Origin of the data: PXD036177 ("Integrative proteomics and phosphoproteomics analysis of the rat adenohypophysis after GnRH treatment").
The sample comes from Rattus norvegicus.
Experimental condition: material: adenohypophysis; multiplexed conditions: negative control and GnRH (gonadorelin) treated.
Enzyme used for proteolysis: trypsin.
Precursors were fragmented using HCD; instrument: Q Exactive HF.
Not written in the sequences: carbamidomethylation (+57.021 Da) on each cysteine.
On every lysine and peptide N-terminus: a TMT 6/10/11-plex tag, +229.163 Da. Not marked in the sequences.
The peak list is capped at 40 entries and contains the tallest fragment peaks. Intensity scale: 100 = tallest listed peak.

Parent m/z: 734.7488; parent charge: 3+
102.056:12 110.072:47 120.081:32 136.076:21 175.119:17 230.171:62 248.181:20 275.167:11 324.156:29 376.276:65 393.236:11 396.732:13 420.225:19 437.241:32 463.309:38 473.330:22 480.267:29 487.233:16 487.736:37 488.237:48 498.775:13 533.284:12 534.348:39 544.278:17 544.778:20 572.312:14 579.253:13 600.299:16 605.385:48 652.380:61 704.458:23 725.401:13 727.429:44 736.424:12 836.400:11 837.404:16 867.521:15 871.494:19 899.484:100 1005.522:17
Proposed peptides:
  YSPPPQPPELYVAASK 99%
Mods: only the fixed ones; Molecular formula: C98[13C]8H162N20[15N]2O28; Theoretical neutral mass: 2201.2138 Da; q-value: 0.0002; Species: Rattus norvegicus; Order taken from the database: P3-Q6, P7-L10
Annotated peaks:
102.056 12 immonium E
110.072 47 none
120.081 32 none
136.076 21 immonium Y
175.119 17 none
230.171 62 whole tag
248.181 20 none
275.167 11 none
324.156 29 internal-PPE
376.276 65 y1
393.236 11 b1
396.732 13 none
420.225 19 internal-PPPQ
437.241 32 internal-PPEL
463.309 38 y2
473.330 22 none
480.267 29 b2
487.233 16 none
487.736 37 none
488.237 48 none
498.775 13 none
533.284 12 none
534.348 39 y3
544.278 17 none
544.778 20 none
572.312 14 none
579.253 13 none
600.299 16 none
605.385 48 y4
652.380 61 y10++
704.458 23 y5
725.401 13 none
727.429 44 none
736.424 12 none
836.400 11 none
837.404 16 none
867.521 15 y6
871.494 19 a6
899.484 100 b6
1005.522 17 none